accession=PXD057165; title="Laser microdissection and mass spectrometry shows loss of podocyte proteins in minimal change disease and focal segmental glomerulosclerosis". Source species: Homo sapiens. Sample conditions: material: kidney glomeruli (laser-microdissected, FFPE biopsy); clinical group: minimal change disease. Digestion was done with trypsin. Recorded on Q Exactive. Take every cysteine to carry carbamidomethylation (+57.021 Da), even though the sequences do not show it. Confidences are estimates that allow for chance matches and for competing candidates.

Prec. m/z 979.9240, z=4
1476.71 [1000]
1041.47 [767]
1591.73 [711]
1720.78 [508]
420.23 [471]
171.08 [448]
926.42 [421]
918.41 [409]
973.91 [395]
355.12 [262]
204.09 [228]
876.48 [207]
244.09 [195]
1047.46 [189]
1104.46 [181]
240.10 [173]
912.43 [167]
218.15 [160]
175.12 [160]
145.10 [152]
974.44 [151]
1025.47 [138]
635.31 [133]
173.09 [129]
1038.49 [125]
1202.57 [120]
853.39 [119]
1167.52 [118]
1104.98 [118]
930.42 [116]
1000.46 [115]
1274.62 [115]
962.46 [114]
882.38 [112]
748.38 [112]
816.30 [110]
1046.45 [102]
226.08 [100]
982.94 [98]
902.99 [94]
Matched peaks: 218.15 [y2], 420.23 [y4], 1476.71 [y15], 1591.73 [y16], 1720.78 [y17], 918.41 [y18^2+], 1104.46 [y21^2+], 173.09 [b2], 912.43 [b9], 1041.47 [b10], 1202.57 [y12-17], 973.91 [y19-17^2+], 145.10 [a2], 226.08 [internal EN-18], 244.09 [internal EN]
Best candidate: TAM[Oxidation]STPHVAEPAENEQDEQDEN[Deamidated]GAEASADLRADAMAK (toss-up, 40%)